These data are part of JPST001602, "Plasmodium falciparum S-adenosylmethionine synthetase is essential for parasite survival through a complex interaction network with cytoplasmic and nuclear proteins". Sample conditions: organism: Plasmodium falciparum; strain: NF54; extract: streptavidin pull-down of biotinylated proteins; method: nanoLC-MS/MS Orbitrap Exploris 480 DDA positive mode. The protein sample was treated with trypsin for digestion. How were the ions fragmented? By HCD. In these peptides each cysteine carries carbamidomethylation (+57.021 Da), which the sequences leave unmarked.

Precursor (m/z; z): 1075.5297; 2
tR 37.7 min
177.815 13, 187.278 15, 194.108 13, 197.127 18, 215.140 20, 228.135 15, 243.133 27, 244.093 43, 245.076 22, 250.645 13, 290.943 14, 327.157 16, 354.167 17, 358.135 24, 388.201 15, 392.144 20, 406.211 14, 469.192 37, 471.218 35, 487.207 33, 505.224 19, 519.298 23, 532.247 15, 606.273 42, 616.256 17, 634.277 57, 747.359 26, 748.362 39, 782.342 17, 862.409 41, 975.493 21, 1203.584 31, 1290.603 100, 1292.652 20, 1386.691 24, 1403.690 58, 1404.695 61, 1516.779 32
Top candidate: ELEDFILSNNLNNDIQMK
Estimated confidence: high
Mods: none; Calculated mass: 2149.0361 Da; Mass error: +4.1 ppm; Bond coverage: 11 of 17; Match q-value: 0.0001; Precursor neutral mass: 2149.045 Da; Order taken from the database: E1-L2, E3-D4, N13-D14, Q16-K18
Assignments:
mz,ion
406.211,y3
519.298,y4
748.362,y6
862.409,y7
975.493,y8
1203.584,y10
1290.603,y11
1403.690,y12
1516.779,y13
243.133,b2
487.207,b4
634.277,b5
747.359,b6
388.201,y3-H2O
1386.691,y12-NH3
354.167,b3-H2O
469.192,b4-H2O
616.256,b5-H2O
215.140,a2
606.273,a5
228.135,NL internal
245.076,ED internal
392.144,EDF internal
471.218,NDIQ internal
1404.695,y12 M+1